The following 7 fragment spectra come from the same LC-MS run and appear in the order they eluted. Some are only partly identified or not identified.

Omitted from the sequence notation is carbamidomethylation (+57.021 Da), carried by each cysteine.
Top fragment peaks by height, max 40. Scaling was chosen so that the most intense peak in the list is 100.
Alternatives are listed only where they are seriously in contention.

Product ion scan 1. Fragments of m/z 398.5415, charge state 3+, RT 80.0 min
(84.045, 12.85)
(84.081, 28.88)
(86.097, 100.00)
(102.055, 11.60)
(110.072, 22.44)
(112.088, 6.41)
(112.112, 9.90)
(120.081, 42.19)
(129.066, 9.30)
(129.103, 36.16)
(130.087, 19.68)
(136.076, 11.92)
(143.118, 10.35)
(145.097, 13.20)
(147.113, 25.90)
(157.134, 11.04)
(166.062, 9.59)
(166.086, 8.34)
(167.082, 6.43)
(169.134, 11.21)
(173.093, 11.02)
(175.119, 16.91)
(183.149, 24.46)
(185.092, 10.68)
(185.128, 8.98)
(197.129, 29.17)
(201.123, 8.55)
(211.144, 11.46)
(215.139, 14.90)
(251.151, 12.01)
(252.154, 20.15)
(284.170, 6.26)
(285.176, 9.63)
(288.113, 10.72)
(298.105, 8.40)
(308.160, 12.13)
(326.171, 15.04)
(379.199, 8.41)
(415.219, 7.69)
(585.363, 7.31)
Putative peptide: EITALAPSTM[+31.9898]K
Estimated confidence: unlikely, 25%
Matched peaks: imm(L/I) = 86.097; y1-H2O = 129.103; imm(K-NH3) = 84.081; y1 = 147.113; y1-NH3 = 130.087; b3-H2O = 326.171; a2 = 215.139; imm(E-H2O) = 84.045; a1 = 102.055; b4 = 415.219

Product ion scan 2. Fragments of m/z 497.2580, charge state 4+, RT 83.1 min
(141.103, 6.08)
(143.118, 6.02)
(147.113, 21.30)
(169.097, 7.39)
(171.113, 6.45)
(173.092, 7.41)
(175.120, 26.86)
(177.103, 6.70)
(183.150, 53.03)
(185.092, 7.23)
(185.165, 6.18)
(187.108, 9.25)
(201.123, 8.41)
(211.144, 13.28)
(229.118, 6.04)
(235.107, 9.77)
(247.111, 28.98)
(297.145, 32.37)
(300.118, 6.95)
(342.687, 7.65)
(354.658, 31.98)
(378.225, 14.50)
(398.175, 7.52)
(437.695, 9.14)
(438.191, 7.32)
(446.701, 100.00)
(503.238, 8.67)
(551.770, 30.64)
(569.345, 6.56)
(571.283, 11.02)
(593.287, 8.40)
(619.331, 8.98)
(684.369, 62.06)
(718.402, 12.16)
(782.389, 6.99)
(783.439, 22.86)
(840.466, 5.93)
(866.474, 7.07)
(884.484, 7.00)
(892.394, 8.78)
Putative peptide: IGRIEDVTPIPSDCTR[+0.9840]R
Estimated confidence: likely, 75%
Matched peaks: y7++ = 446.701; b6 = 684.369; internal PI-CO = 183.150; y4++ = 297.145; y5++ = 354.658; y9++ = 551.770; y1 = 175.120; b7 = 783.439; internal PI = 211.144; y7-H2O++ = 437.695; y7 = 892.394; internal VT = 201.123; y4 = 593.287; b6++ = 342.687; y6++ = 398.175; y7-NH3++ = 438.191; internal PS = 185.092; b8-H2O = 866.474; b8 = 884.484; internal PSD = 300.118; b5 = 569.345; b2 = 171.113; a2 = 143.118

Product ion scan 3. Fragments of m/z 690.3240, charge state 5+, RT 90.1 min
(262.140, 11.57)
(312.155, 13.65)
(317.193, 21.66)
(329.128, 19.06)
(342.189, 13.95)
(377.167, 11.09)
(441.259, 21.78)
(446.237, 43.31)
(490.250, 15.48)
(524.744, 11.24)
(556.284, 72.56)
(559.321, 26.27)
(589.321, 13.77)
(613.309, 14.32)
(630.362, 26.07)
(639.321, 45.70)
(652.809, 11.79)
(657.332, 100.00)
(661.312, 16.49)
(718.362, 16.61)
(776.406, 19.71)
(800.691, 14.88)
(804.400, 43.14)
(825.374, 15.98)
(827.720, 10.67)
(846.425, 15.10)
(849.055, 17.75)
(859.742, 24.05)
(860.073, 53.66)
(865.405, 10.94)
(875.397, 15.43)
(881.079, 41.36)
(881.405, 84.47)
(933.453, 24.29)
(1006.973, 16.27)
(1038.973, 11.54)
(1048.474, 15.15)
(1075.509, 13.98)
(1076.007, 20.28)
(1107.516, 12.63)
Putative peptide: RANVDTFPACVHMM[+15.9949]SNEREHLSSEALEAAR picked at isotope +3
Estimated confidence: possible, 40%
Other contenders: RANVDTFPACVHM[+15.9949]MSNEREHLSSEALEAAR picked at isotope +3 [unlikely, 35%]; RANVDTFPACVHMM[+15.9949]SN[+0.9840]EREHLSSEALEAAR picked at isotope +2 [unlikely, 5%]
Matched peaks under the best match: b6 = 657.332; y23+++ isotope = 881.405; b5 = 556.284; b6-H2O = 639.321; y4 = 446.237; b7 = 804.400; y23+++ = 881.079; y5 = 559.321; y6 = 630.362; y9 = 933.453; b4 = 441.259; y3 = 317.193; y19-CH4SO++ isotope = 1076.007; a7 = 776.406; internal PAC = 329.128; y18-CH4SO++ = 1006.973; y13+++ = 490.250; y8 = 846.425; y19-CH4SO++ = 1075.509; b3 = 342.189; y19++ = 1107.516; y18++ = 1038.973

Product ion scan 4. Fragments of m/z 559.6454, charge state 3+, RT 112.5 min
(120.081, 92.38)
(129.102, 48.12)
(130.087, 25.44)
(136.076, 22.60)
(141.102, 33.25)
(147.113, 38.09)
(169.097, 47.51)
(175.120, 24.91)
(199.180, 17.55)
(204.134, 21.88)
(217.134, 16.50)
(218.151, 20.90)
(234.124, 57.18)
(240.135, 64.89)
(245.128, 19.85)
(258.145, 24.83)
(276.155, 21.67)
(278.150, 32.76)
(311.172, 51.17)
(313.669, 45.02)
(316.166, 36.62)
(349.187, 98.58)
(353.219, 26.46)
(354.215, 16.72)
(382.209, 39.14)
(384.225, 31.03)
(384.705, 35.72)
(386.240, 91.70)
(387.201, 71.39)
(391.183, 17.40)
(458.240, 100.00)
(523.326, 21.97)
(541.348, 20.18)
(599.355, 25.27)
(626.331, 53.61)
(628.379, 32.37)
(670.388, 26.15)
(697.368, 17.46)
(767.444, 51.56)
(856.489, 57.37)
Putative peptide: [+26.0157]-FAAAAPAAAAAPAAAAPAAK
Estimated confidence: probable, 90%
Error: +5.8 ppm | Explained intensity: 63% | Residues whose order the peaks leave open: F1-A2, P6-A7, P17-A18
Matched peaks: b5 = 458.240; imm(F) = 120.081; y4 = 386.240; b4 = 387.201; internal AAP = 240.135; b7 = 626.331; y9 = 767.444; internal AAAP = 311.172; y1-H2O = 129.102; internal AP = 169.097; internal PAAAA = 382.209; y1 = 147.113; b3 = 316.166; internal AP-CO = 141.102; y9++ = 384.225; y8 = 670.388; y1-NH3 = 130.087; y7 = 599.355; y2 = 218.151; b2 = 245.128; b8 = 697.368; a2 = 217.134

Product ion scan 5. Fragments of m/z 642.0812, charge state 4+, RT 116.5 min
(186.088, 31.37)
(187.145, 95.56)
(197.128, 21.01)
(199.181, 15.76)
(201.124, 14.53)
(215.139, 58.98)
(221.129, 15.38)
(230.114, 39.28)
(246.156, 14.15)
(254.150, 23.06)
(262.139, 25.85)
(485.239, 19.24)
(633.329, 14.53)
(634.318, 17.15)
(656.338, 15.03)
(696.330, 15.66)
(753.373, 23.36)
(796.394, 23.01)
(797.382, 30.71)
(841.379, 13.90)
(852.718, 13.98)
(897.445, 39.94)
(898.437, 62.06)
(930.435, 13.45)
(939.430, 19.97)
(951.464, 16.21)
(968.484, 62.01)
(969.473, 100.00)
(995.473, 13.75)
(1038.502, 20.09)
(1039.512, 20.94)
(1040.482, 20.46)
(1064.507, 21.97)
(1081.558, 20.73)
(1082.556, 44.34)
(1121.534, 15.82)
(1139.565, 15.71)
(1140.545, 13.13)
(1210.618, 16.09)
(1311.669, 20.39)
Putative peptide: LTGTLEGHTGWVTQIATYTRN[+0.9840]DK picked at isotope +2
Estimated confidence: likely, 75%
Other contenders: LTGTLEGHTGWVTQ[+0.9840]IATYTRNDK picked at isotope +2 [unlikely, 15%]
Matched peaks under the best match: y8 = 969.473; a2 = 187.145; y7 = 898.437; b2 = 215.139; y9 = 1082.556; internal TQ = 230.114; y6 = 797.382; y2 = 262.139; b3-H2O = 254.150; b2-H2O = 197.128; y18++ = 1039.512; y11 = 1311.669; y8++ = 485.239; y5 = 634.318; y8-H2O = 951.464; y10 = 1210.618; y11++ = 656.338; internal VT = 201.124

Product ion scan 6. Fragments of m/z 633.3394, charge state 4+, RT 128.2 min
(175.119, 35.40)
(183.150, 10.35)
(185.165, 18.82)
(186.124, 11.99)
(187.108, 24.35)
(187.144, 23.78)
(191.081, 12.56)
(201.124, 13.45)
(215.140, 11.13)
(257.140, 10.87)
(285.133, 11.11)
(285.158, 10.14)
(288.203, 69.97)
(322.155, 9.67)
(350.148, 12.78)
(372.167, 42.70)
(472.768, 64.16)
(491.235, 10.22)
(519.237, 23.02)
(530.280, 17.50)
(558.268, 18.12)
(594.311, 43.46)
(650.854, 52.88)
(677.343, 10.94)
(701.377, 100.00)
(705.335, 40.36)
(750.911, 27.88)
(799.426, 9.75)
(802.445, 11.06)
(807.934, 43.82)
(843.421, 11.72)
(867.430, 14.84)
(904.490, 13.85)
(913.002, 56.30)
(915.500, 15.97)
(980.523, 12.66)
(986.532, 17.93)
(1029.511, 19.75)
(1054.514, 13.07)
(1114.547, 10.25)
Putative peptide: SVYAHFPINVTLQDGNRTVEIR picked at isotope +1
Estimated confidence: confident, 99%
Explained intensity: 81% | Residues whose order the peaks leave open: S1-V2, Y3-H5, P7-I8, G15-E20
Matched peaks: y12++ = 701.377; y2 = 288.203; y8++ = 472.768; y16++ = 913.002; y11++ = 650.854; y14++ = 807.934; y10++ = 594.311; internal YAH = 372.167; b6 = 705.335; y1 = 175.119; y13++ = 750.911; b2 = 187.108; internal TL-CO = 187.144; internal YAHF = 519.237; b9 = 1029.511; b5 = 558.268; y17++ = 986.532; y9++ = 530.280; y16-NH3++ = 904.490; internal VT = 201.124; internal TL = 215.140; internal HF = 285.133; a6 = 677.343; internal HF-CO = 257.140; y14-NH3++ = 799.426

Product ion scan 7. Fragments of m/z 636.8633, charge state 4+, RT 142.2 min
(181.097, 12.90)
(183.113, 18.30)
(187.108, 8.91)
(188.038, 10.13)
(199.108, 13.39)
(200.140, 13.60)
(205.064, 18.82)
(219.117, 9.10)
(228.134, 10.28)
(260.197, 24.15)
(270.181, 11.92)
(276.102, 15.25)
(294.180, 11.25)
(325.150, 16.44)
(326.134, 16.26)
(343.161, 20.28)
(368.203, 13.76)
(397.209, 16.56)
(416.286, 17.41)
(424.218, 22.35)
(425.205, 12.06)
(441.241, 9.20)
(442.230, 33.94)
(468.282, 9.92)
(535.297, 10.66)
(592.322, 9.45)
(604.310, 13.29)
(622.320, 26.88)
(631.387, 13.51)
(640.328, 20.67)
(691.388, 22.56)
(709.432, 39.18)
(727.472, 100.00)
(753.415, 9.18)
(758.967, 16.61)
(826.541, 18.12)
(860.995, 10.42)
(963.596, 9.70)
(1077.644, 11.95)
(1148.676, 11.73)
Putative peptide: QVDVPTLAGM[+15.9949]VGVLANHVPTIGVLK
Estimated confidence: confident, 99%
Error: +3.8 ppm | Explained intensity: 78% | Residues whose order the peaks leave open: Q1-V2, P5-T6, G9-M10, G12-V13, P19-I21, G22-V23, L24-K25
Matched peaks: y7 = 727.472; y14++ = 709.432; b4 = 442.230; b6-H2O = 622.320; y2 = 260.197; b4-H2O = 424.218; b6 = 640.328; b3 = 343.161; internal GM[+15.9949] = 205.064; y8 = 826.541; y4 = 416.286; y15++ = 758.967; b3-H2O = 325.150; b3-NH3 = 326.134; internal AGM[+15.9949] = 276.102; a2 = 200.140; y12++ = 631.387; internal PT = 199.108; internal PT-H2O = 181.097; b4-NH3 = 425.205; y10 = 1077.644; internal GVL = 270.181; y11 = 1148.676; y17++ = 860.995; b2 = 228.134; internal PTIGV = 468.282; y9 = 963.596; b7 = 753.415

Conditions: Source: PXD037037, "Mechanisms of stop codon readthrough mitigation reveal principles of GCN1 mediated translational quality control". Species listed for the study: Caenorhabditis elegans and Homo sapiens. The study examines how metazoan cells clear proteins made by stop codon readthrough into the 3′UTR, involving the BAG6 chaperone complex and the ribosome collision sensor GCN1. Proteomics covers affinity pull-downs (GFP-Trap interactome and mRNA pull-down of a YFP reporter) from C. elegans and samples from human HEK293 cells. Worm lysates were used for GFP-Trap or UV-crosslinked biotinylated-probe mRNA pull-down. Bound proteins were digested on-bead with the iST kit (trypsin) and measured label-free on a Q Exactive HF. The protein sample was treated with trypsin for digestion. Fragmentation was carried out by HCD, with Q Exactive HF as the instrument.